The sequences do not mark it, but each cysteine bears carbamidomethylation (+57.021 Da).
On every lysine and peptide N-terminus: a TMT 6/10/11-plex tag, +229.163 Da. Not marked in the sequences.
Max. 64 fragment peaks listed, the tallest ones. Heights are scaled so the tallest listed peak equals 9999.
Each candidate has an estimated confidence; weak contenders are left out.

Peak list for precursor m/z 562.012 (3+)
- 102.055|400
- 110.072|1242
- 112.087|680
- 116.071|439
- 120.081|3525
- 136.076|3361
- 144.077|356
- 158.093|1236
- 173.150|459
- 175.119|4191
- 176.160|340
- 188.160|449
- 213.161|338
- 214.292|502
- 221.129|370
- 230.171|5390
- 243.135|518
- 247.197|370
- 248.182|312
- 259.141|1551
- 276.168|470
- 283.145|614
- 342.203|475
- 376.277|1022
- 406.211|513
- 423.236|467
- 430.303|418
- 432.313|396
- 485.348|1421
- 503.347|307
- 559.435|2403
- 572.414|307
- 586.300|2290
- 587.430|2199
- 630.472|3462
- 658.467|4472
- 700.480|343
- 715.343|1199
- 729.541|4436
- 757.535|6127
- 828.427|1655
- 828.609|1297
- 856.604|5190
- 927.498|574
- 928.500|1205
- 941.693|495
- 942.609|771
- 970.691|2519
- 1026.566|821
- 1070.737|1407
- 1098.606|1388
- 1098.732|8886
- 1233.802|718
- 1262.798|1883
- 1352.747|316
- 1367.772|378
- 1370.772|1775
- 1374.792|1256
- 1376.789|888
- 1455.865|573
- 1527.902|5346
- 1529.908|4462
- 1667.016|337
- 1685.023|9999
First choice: KAVVLEYFTR - 99%
Modified residues: only the fixed ones
Molecular formula: C74[13C]8H132N16[15N]2O19
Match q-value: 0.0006
Protein match: Ribonuclease P protein subunit p29 (POP4, O95707)
Species: Homo sapiens
Neutral mass: 1683.014 Da
Fragment matches:
102.055 → immonium E
112.087 → immonium R-NH3
120.081 → immonium F
136.076 → immonium Y
158.093 → y1-NH3+
175.119 → y1+
213.161 → VL internal
230.171 → intact tag
243.135 → LE internal
259.141 → y2-NH3+
276.168 → y2+
342.203 → VLE internal
406.211 → y3-NH3+
423.236 → y3+
485.348 → b5++
559.435 → a1+
586.300 → y4+
587.430 → b1+
630.472 → a2+
658.467 → b2+
715.343 → y5+
729.541 → a3+
757.535 → b3+
828.427 → y6+
828.609 → a4+
856.604 → b4+
927.498 → y7+
1026.566 → y8+
1070.737 → a6+
1098.732 → b6+

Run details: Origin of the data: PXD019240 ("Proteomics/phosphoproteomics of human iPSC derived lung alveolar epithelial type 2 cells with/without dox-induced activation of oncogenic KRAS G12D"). Sample: Homo sapiens. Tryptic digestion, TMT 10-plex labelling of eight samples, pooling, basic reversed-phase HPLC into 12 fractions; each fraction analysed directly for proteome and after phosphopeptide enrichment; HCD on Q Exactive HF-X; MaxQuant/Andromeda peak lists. Proteins were proteolysed with trypsin. The instrument was Q Exactive HF-X. Charge deconvolution was applied to those fragments whose charge was readable.